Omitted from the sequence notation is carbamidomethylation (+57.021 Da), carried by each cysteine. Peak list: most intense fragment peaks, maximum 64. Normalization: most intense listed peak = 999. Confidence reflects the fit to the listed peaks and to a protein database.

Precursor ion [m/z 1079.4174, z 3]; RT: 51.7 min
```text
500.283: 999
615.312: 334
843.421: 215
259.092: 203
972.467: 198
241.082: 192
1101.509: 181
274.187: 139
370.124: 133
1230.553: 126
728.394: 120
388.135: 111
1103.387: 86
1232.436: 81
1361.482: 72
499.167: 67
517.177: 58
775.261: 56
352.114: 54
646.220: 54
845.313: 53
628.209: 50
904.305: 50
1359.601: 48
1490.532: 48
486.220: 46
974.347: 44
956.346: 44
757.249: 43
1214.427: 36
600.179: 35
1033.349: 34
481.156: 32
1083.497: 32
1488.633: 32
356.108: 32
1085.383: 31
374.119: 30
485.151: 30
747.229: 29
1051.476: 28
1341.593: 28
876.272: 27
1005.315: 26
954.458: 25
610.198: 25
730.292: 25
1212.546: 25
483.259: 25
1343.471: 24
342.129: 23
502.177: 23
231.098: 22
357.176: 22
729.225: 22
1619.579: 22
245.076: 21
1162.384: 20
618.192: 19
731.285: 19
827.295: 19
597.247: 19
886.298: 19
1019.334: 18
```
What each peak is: y2 at 274.187; y4 at 500.283; y5 at 615.312; y6 at 728.394; y7 at 843.421; y8 at 972.467; y9 at 1101.509; y10 at 1230.553; y11 at 1359.601; y12 at 1488.633; b3 at 357.176; b4 at 486.220; b6 at 730.292; b7 at 845.313; b8 at 974.347; b9 at 1103.387; b10 at 1232.436; b11 at 1361.482; b12 at 1490.532; b13 at 1619.579; y4-NH3 at 483.259; y8-H2O at 954.458; y9-H2O at 1083.497; y10-H2O at 1212.546; y11-H2O at 1341.593; b5-H2O at 597.247; b7-H2O at 827.295; b8-H2O at 956.346; b9-H2O at 1085.383; b10-H2O at 1214.427; b11-H2O at 1343.471; internal EE-CO at 231.098; internal EE-H2O at 241.082; internal ED at 245.076; internal EE at 259.092; internal DPE at 342.129; internal EED-H2O at 356.108; internal EEE-H2O at 370.124; internal EED at 374.119; internal EEE at 388.135; internal DQEE at 502.177; internal EEEE at 517.177
Assignment: LDQEEDDEEEEEEEEEEEEDIDPEVR (99%)
Modified residues: none; Chemical formula: C128H190N30O68; Theoretical neutral mass: 3235.2332 Da; Precursor mass error: -0.9 ppm; Matched intensity: 84%; Cleavages seen: 20 of 25; Protein match: SH3 domain-containing protein (SMACR_07376, A0A8S8ZRZ9); Protein's organism: Sordaria macrospora; Precursor neutral mass: 3235.230 Da; Residues the ladder does not order: L1-Q3, E5-D6, P23-E24, V25-R26

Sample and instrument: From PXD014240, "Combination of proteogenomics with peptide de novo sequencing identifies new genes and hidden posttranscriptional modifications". Organism of origin: Sordaria macrospora. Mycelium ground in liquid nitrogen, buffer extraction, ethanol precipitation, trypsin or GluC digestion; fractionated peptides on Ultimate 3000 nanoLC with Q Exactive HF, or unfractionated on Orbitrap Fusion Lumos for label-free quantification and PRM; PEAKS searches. Enzymatic digestion was performed using trypsin.